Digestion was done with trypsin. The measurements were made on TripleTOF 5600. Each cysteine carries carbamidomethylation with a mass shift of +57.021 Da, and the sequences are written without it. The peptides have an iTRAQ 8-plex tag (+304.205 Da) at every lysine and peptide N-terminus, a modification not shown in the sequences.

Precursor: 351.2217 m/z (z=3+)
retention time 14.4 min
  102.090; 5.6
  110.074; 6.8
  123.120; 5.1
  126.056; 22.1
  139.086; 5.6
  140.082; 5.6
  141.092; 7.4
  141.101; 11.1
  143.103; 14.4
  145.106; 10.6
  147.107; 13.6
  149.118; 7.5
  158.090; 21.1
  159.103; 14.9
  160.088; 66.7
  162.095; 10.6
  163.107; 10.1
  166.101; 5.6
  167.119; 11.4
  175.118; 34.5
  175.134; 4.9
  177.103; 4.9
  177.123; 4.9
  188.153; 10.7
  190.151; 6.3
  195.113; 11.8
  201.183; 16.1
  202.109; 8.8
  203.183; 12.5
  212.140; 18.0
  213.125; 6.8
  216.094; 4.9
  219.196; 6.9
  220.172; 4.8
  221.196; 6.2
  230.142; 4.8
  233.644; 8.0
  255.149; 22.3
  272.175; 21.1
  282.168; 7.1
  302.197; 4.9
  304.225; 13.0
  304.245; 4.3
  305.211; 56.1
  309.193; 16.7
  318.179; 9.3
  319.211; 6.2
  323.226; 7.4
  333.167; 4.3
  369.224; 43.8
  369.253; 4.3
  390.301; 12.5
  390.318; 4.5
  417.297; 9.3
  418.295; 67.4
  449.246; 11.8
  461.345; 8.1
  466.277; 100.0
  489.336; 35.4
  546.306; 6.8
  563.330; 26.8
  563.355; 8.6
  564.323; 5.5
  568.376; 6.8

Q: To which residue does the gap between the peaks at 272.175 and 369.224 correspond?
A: Measured gap 97.049 versus residue mass 97.053: a match to proline (P).

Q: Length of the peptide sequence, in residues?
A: Residue count: 7.

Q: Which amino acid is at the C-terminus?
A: That is arginine (R).

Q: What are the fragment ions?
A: 175.118: y1+ +R | 272.175: y2+ +P | 369.224: y3+ +P | 466.277: y4+ +P | 233.644: y4++ | 563.330: y5+ +P | 282.168: y5++ | 418.295: b1+ +L | 489.336: b2+ +A | 158.090: y1-NH3+ | 255.149: y2-NH3+ | 449.246: y4-NH3+ | 546.306: y5-NH3+ | 568.376: b3-H2O+ | 390.301: a1+ | 461.345: a2+ | 167.119: internal PP-CO | 195.113: internal PP | 305.211: cleaved tag

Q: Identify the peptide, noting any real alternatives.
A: LAPPPPR
ID confidence: 99%

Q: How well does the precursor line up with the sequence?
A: That is an error of -5.7 ppm, since the calculated m/z is 351.2237.

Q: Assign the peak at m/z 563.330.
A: m/z 563.330 is y5+: the last 5 residues (PPPPR), charge 1+.